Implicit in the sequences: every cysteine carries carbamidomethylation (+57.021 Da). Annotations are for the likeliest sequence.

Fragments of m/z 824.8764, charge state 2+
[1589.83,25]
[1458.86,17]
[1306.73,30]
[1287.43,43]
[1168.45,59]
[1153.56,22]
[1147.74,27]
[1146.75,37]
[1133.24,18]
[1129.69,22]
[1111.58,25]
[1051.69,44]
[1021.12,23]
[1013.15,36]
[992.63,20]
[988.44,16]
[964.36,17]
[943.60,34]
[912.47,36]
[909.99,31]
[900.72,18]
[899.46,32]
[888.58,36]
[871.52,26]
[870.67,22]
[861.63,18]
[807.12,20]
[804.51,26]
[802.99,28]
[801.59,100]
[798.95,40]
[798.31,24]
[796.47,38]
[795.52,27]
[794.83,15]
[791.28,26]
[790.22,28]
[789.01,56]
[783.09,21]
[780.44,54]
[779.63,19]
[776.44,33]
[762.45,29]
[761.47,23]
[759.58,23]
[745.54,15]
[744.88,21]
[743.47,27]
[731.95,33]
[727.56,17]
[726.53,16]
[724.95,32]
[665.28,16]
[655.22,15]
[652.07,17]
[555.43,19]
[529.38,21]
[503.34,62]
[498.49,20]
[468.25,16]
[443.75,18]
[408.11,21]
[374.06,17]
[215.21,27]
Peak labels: y2-NH3 = 215.21; b4 = 503.34; y9-H2O = 743.47; y9 = 761.47; b8 = 801.59; b9-H2O = 870.67; b9-NH3 = 871.52; b9 = 888.58; y12 = 992.63; b12-H2O = 1111.58; b12 = 1129.69; y14 = 1146.75; y14 13C = 1147.74; y15 = 1306.73
Best hit: RSVCPGGSSPGSSSGGGR
Estimated probability: 90%
Modified residues: only the fixed ones
Mass error: -0.1 ppm
Explained intensity: 27%
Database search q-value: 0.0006
Protein: Ankyrin repeat domain-containing protein SOWAHC (SOWAHC, Q53LP3)
Precursor neutral mass: 1647.738 Da
Stretches of unproven order: R1-V3, P5-G6, G7-S8, P10-S12, S13-R18

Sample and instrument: Sample origin: Homo sapiens. Experimental condition: strain: 38HK (HPV38 E6/E7-transformed keratinocytes); material: nuclear protein extract; extract: tandem affinity purification (IgG then calmodulin). Digested with trypsin. Instrument: LTQ Orbitrap Elite (fragmentation by CID). Fragment m/z values are accurate only to about 0.5.